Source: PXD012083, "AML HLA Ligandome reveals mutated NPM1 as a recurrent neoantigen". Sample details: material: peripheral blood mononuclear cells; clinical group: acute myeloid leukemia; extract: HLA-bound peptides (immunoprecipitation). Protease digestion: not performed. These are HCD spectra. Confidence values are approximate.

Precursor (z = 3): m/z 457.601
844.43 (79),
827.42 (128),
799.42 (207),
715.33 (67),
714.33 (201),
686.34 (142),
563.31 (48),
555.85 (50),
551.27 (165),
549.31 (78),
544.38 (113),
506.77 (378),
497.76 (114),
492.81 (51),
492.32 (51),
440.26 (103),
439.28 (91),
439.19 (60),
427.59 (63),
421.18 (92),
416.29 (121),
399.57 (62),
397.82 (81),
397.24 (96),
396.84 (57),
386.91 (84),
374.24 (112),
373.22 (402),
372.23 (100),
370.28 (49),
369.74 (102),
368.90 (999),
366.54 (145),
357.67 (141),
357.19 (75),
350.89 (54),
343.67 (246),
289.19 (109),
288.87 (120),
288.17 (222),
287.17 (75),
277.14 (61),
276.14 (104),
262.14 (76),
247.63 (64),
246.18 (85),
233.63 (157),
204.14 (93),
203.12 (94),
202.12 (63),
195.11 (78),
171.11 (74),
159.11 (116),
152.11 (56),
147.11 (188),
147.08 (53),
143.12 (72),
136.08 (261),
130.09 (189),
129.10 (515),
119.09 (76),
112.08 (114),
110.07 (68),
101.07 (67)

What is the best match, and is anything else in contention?
#1 AERHGYIKGIVK (99%)

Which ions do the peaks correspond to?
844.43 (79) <unknown>,
827.42 (128) <b_7>,
799.42 (207) <a_7>,
715.33 (67) <unknown>,
714.33 (201) <b_6>,
686.34 (142) <a_6>,
563.31 (48) <b_10++>,
555.85 (50) <unknown>,
551.27 (165) <b_5>,
549.31 (78) <unknown>,
544.38 (113) <y_5>,
506.77 (378) <b_9++>,
497.76 (114) <b_9-H2O++>,
492.81 (51) <unknown>,
492.32 (51) <unknown>,
440.26 (103) <unknown>,
439.28 (91) <y_8++>,
439.19 (60) <unknown>,
427.59 (63) <unknown>,
421.18 (92) <unknown>,
416.29 (121) <y_4>,
399.57 (62) <unknown>,
397.82 (81) <unknown>,
397.24 (96) <unknown>,
396.84 (57) <unknown>,
386.91 (84) <unknown>,
374.24 (112) <unknown>,
373.22 (402) <unknown>,
372.23 (100) <unknown>,
370.28 (49) <unknown>,
369.74 (102) <unknown>,
368.90 (999) <unknown>,
366.54 (145) <unknown>,
357.67 (141) <b_6++>,
357.19 (75) <b_3>,
350.89 (54) <unknown>,
343.67 (246) <unknown>,
289.19 (109) <unknown>,
288.87 (120) <unknown>,
288.17 (222) <unknown>,
287.17 (75) <unknown>,
277.14 (61) <unknown>,
276.14 (104) <b_5++>,
262.14 (76) <unknown>,
247.63 (64) <b_4++>,
246.18 (85) <y_2>,
233.63 (157) <unknown>,
204.14 (93) <unknown>,
203.12 (94) <unknown>,
202.12 (63) <unknown>,
195.11 (78) <unknown>,
171.11 (74) <unknown>,
159.11 (116) <unknown>,
152.11 (56) <unknown>,
147.11 (188) <y_1>,
147.08 (53) <unknown>,
143.12 (72) <unknown>,
136.08 (261) <immonium Y>,
130.09 (189) <y_1-NH3>,
129.10 (515) <y_1-H2O>,
119.09 (76) <unknown>,
112.08 (114) <unknown>,
110.07 (68) <immonium H>,
101.07 (67) <unknown>

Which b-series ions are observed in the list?
b3, b4, b5, b6, b7, b9 and b10.

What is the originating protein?
Large ribosomal subunit protein uL2 (RPL8, P62917), residues 35 to 46.

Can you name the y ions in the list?
y1, y2, y4, y5 and y8.

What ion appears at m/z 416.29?
Identity of m/z 416.29: y_4 - the last 4 residues (GIVK), charge 1+.